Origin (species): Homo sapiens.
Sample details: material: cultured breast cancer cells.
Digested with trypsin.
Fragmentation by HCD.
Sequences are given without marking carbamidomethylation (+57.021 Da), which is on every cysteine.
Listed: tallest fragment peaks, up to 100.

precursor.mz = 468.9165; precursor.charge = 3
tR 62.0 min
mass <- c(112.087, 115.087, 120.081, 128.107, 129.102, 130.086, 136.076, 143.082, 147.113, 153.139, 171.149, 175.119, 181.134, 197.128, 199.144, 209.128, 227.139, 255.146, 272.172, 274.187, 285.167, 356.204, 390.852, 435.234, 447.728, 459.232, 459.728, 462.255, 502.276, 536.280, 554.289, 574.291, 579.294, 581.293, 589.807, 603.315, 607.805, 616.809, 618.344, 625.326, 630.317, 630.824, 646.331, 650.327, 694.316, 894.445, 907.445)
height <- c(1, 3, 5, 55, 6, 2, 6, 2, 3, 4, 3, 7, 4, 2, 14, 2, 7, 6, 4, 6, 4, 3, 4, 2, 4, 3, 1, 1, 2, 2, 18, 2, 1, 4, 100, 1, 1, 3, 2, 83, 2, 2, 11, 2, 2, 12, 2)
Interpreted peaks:
y1: 175.119
y2: 272.172
y3: 435.234
y4: 536.280
y5: 650.327
y7: 894.445
y7^2+: 447.728
y9^2+: 554.289
y10^2+: 589.807
y11^2+: 625.326
b2: 227.139
y2-NH3: 255.146
y10-NH3^2+: 581.293
y11-NH3^2+: 616.809
b2-H2O: 209.128
a1: 128.107
a2: 199.144
int(AA-CO): 115.087
int(AA): 143.082
int(AGR): 285.167
int(AAGR): 356.204
immonium R-NH3: 112.087
immonium F: 120.081
immonium Y: 136.076
Putative peptide: [Acetyl]-LAAGRPFNTYPR (99%)
Modifications: acetylation on the N-terminus; Monoisotopic mass: 1403.7310 Da; Bond coverage: 9 of 11; Protein: Serine/threonine-protein kinase PAK 4 (PAK4, O96013); Protein's organism: Homo sapiens; Measured neutral mass: 1403.728 Da; Order not fixed by the main ion series: G4-R5, P6-F7